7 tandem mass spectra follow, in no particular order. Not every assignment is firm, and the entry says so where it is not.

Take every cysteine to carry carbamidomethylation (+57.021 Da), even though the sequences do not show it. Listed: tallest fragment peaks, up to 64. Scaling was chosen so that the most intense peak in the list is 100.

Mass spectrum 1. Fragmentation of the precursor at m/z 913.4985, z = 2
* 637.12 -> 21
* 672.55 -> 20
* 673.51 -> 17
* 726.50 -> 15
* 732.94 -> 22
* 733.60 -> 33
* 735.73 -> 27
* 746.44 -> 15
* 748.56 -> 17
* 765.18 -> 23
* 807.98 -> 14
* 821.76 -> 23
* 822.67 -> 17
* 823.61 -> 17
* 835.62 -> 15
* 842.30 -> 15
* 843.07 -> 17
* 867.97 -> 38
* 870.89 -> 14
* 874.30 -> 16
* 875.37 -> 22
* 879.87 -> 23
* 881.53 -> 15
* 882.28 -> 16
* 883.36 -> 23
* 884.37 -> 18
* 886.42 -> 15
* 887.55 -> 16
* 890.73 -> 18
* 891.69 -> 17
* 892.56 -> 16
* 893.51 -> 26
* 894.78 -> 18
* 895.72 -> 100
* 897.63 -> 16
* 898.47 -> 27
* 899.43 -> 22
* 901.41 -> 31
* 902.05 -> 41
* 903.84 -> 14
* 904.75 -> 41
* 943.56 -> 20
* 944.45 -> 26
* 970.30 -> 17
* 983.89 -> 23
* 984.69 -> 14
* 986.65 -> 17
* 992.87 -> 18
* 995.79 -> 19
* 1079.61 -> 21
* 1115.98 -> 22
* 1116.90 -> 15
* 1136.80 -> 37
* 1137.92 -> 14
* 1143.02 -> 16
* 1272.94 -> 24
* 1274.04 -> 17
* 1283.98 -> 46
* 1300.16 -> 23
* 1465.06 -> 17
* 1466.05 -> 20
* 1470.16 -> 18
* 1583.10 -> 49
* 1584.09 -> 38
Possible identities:
1) SPLGGGEIFHFVVEIPK (prob. 0.90)
Peak annotations:
mz,ion
765.18,y14^2+
904.75,parent-H2O^2+

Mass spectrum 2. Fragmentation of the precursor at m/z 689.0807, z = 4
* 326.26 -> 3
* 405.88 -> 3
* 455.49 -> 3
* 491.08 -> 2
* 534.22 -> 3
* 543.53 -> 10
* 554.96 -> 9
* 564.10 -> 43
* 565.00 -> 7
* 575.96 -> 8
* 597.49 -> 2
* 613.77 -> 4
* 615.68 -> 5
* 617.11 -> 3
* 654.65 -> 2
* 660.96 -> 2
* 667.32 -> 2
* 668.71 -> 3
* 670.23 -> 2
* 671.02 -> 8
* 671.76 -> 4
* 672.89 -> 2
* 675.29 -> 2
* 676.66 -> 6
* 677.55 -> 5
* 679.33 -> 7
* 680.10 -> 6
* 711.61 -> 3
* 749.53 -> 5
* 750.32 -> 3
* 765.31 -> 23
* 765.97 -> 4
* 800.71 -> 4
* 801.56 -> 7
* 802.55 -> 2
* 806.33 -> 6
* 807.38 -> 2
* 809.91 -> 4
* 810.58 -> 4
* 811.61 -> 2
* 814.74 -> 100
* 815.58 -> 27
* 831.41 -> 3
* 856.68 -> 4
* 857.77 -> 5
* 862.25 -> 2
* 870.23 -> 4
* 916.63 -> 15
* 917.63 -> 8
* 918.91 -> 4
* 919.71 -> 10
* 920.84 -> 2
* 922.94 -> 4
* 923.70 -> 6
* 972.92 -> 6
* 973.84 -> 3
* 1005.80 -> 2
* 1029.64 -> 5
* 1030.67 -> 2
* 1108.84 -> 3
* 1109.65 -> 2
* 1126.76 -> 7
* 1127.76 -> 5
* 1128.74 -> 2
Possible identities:
1) HNDETNVVAIHPSNVPLDGM(ox)TWYK (prob. 0.99)
Peak annotations:
mz,ion
543.53,b15^3+
564.10,y9^2+
765.31,b14^2+
801.56,y6
802.55,y6 M+1
810.58,b7
811.61,b7 M+1
814.74,b15^2+
916.63,y7
917.63,y7 M+1
919.71,b17^2+
1005.80,b19^2+
1029.64,y8
1030.67,y8 M+1
1126.76,y9
1127.76,y9 M+1

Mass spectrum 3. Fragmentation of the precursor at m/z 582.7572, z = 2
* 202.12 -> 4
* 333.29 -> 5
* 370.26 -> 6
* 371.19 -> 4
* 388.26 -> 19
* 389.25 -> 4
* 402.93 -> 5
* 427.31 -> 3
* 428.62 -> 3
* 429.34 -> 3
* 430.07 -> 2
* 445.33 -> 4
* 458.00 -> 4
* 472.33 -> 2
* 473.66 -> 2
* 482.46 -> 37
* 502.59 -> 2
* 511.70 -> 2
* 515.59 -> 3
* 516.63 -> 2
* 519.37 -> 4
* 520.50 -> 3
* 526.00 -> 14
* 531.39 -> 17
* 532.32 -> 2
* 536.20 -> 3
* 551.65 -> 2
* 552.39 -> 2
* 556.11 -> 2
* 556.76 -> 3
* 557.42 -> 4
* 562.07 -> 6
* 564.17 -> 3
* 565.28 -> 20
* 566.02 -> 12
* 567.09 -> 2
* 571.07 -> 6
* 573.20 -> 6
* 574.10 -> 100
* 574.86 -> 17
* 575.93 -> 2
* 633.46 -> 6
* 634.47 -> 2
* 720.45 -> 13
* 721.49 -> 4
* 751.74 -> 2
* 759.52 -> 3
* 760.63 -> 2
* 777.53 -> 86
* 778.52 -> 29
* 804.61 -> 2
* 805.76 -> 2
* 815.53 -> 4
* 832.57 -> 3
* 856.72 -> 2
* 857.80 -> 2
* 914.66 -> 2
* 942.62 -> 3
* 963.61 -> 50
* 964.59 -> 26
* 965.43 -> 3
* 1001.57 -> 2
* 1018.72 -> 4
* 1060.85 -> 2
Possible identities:
1) NSWGSNWGEK (prob. 0.99)
Peak annotations:
mz,ion
202.12,b2
333.29,y3
370.26,b3-H2O
388.26,b3
427.31,b4-H2O
445.33,b4
482.46,y8^2+
519.37,y4
526.00,y9^2+
532.32,b5
574.10,parent-H2O^2+
633.46,y5
634.47,y5 M+1
720.45,y6
721.49,y6 M+1
759.52,y7-H2O
777.53,y7
778.52,y7 M+1
832.57,b7
963.61,y8
964.59,y8 M+1
1001.57,b9-NH3

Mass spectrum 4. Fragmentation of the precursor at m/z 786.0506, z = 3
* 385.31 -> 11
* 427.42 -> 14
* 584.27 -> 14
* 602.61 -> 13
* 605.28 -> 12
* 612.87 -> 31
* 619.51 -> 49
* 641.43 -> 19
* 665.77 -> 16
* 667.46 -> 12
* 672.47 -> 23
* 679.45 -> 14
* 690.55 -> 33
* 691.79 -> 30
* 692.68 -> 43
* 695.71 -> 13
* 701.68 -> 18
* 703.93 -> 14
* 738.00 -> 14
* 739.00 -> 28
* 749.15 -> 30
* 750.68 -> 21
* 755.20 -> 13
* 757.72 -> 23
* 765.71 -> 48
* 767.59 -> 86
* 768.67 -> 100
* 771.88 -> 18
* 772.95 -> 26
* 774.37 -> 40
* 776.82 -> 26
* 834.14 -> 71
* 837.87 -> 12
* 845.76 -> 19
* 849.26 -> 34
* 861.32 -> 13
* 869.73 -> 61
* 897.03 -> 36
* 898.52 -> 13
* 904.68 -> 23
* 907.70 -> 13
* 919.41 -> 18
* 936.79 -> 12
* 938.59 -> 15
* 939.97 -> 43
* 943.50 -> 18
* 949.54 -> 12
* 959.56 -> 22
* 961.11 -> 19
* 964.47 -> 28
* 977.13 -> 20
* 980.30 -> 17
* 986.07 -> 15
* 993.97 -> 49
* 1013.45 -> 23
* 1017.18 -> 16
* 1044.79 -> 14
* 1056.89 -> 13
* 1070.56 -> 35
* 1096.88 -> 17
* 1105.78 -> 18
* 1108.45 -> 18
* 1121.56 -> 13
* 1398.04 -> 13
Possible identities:
1) EFGSVFMDDANVALAVASAGWAK (prob. 0.60)
Peak annotations:
mz,ion
619.51,y6
667.46,b6
690.55,y7
692.68,b13^2+
749.15,b14^2+
834.14,b16^2+
845.76,y17^2+
869.73,b17^2+
919.41,y18^2+
977.13,b20^2+
1105.78,b22^2+ or y22-NH3^2+

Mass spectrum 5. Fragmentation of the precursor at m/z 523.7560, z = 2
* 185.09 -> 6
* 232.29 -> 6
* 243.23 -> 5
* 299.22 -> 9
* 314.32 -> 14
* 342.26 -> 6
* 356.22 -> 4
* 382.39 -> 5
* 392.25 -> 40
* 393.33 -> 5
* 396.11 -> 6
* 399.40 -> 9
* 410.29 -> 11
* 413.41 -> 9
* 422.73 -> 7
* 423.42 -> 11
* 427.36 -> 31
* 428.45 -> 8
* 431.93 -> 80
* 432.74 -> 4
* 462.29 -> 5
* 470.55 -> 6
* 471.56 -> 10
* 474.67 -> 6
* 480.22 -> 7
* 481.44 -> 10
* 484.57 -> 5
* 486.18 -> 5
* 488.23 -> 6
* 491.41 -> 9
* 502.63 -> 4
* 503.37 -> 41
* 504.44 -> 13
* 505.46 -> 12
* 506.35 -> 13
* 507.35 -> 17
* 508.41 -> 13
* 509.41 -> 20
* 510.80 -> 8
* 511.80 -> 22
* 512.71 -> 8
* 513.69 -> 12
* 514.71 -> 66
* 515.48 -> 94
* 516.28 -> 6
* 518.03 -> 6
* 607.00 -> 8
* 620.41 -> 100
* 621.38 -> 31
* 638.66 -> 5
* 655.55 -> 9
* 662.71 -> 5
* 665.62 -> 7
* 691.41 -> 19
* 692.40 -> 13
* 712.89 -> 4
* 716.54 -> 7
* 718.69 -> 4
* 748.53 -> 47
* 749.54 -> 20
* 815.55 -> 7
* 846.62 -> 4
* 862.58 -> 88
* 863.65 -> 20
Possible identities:
1) AINGAVECGR (prob. 0.99)
Peak annotations:
mz,ion
232.29,y2
299.22,b3
356.22,b4
392.25,y3
393.33,y3 M+1
410.29,b5-NH3
427.36,b5
428.45,b5 M+1
431.93,y8^2+
509.41,b6-NH3
514.71,parent-H2O^2+
620.41,y5
621.38,y5 M+1
655.55,b7
691.41,y6
748.53,y7
749.54,y7 M+1
815.55,b8
862.58,y8
863.65,y8 M+1

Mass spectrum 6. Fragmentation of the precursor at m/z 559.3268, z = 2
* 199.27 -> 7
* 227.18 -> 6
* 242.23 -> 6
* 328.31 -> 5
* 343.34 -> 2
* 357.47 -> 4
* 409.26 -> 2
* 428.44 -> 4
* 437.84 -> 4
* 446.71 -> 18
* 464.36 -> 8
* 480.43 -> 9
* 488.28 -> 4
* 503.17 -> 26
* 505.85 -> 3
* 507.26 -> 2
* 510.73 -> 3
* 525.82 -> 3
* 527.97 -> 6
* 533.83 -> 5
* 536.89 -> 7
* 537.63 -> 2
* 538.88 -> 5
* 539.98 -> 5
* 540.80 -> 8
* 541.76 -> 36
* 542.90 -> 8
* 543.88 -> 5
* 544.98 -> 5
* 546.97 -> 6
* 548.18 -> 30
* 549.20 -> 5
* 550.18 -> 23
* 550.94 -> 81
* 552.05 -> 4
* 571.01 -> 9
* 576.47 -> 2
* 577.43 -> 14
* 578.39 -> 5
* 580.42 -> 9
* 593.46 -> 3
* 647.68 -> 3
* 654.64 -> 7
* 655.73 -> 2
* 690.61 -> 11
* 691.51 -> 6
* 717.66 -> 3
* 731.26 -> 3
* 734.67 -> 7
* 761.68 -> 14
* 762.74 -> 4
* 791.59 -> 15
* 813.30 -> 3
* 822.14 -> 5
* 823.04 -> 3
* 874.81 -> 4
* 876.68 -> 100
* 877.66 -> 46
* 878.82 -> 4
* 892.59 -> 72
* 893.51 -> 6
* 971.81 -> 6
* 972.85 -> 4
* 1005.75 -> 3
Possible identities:
1) IKDAILSTEK (prob. 0.99)
Peak annotations:
mz,ion
242.23,b2
357.47,b3
428.44,b4
464.36,y4
503.17,y9^2+
541.76,b5
542.90,b5 M+1
550.18,parent-H2O^2+
577.43,y5
578.39,y5 M+1
654.64,b6
655.73,b6 M+1
690.61,y6
691.51,y6 M+1
761.68,y7
762.74,y7 M+1
876.68,y8
877.66,y8 M+1
971.81,b9
972.85,b9 M+1

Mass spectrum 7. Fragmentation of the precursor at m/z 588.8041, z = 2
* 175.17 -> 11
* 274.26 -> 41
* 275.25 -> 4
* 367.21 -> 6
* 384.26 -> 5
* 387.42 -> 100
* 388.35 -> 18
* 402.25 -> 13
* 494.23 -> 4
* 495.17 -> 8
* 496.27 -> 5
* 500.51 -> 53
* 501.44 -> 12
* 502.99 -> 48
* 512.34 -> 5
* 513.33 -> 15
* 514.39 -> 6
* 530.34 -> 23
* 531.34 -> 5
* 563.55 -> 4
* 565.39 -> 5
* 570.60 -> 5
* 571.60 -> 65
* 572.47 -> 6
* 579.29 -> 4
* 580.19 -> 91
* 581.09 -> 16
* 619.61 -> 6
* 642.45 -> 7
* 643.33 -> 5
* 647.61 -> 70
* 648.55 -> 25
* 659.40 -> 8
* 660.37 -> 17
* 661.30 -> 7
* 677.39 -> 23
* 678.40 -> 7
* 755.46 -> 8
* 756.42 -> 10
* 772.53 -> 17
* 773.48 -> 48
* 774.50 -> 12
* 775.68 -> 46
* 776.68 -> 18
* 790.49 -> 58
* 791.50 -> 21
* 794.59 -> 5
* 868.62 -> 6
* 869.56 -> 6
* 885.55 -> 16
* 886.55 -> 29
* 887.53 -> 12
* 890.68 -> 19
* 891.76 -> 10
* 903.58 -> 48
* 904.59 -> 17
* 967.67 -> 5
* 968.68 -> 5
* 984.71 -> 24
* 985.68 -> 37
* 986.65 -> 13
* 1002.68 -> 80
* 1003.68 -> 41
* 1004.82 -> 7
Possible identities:
1) GDNDQFLLVR (prob. 0.99)
Peak annotations:
mz,ion
175.17,y1
274.26,y2
384.26,b4-H2O
387.42,y3
388.35,y3 M+1
402.25,b4
500.51,y4
501.44,y4 M+1
502.99,y8^2+
512.34,b5-H2O
513.33,b5-NH3
514.39,b5-NH3 M+1
530.34,b5
531.34,b5 M+1
580.19,parent-H2O^2+
647.61,y5
648.55,y5 M+1
659.40,b6-H2O
660.37,b6-NH3
661.30,b6-NH3 M+1
677.39,b6
678.40,b6 M+1
772.53,b7-H2O
773.48,b7-NH3
774.50,b7-NH3 M+1
775.68,y6
776.68,y6 M+1
790.49,b7
791.50,b7 M+1
885.55,b8-H2O
886.55,b8-NH3
887.53,b8-NH3 M+1
890.68,y7
891.76,y7 M+1
903.58,b8
904.59,b8 M+1
984.71,b9-H2O
1002.68,b9
1003.68,b9 M+1

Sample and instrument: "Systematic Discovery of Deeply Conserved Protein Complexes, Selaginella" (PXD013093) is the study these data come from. The sample originates from Selaginella moellendorffii. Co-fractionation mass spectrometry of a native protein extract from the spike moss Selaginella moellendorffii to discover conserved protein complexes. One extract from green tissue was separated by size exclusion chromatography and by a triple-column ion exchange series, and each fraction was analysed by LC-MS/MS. Protease used: trypsin. Instrument = Orbitrap Fusion Lumos. The fragment scans are low resolution (about ±0.5 m/z).